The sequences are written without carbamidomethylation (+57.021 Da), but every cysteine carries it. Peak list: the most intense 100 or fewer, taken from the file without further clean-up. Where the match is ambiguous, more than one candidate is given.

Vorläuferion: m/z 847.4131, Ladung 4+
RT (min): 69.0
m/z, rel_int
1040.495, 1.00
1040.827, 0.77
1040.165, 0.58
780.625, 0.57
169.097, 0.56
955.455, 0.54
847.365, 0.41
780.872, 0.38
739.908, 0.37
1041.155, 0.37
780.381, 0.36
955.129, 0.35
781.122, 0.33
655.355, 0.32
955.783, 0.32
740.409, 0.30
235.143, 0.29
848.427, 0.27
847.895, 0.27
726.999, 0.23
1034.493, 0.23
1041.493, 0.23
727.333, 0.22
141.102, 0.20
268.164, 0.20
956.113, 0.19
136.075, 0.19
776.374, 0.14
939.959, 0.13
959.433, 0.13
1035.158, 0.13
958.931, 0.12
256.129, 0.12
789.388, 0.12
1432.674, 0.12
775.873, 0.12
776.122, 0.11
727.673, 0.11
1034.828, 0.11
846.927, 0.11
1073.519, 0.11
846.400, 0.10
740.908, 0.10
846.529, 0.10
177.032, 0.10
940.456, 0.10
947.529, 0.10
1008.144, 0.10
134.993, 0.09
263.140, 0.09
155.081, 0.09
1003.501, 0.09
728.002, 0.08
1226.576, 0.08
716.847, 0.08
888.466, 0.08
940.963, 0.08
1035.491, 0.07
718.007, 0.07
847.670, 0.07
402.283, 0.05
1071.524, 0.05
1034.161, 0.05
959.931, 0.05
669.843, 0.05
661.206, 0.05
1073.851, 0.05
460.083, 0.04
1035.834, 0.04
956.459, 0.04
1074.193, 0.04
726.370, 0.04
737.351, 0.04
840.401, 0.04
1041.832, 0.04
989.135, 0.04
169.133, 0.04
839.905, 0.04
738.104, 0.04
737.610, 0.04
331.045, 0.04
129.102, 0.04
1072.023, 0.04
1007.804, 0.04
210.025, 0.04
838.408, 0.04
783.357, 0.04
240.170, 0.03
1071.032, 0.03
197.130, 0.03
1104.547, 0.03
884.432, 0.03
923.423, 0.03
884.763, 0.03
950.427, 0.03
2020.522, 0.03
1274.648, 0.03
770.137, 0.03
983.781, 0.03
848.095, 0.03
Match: APVPGTPDSLSSGSSRDVQGTDASLDEELDRVK at M+1
P(correct): 0.70
Lower-ranked matches: APVPGTPDSLSSGSSRDVQ(+0.98)GTDASLDEELDRVK (prob. 0.20)
From protein: Stomatin-like protein 2, mitochondrial (STOML2, Q9UJZ1) | Taxon: Homo sapiens | Precursor neutral mass: 3385.623 Da (M+1 peak)
Fragment ions for the first candidate: 402.283 y3; 888.466 y7; 1003.501 y8; 1274.648 y11; 838.408 y15^2+; 884.432 y25^3+; 955.129 y27^3+; 1007.804 y29^3+; 1040.165 y30^3+; 169.097 b2; 268.164 b3; 129.102 y1-H2O; 737.351 y13-NH3^2+; 939.959 b20-NH3^2+; 141.102 a2; 240.170 a3; 256.129 int(PGT); 884.763 y25^3+ M+1; 940.456 b20-NH3^2+ M+1; 940.963 b20-NH3^2+ M+2; 1008.144 y29^3+ M+1; 1040.495 y30^3+ M+1; 1040.827 y30^3+ M+2; 1041.155 y30^3+ M+3

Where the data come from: The sample is from Homo sapiens. Recorded for this sample: strain: HEK293; material: cells; method: affinity purification LC-MS/MS, Q Exactive. The proteins underwent trypsin digestion. Fragmented by HCD.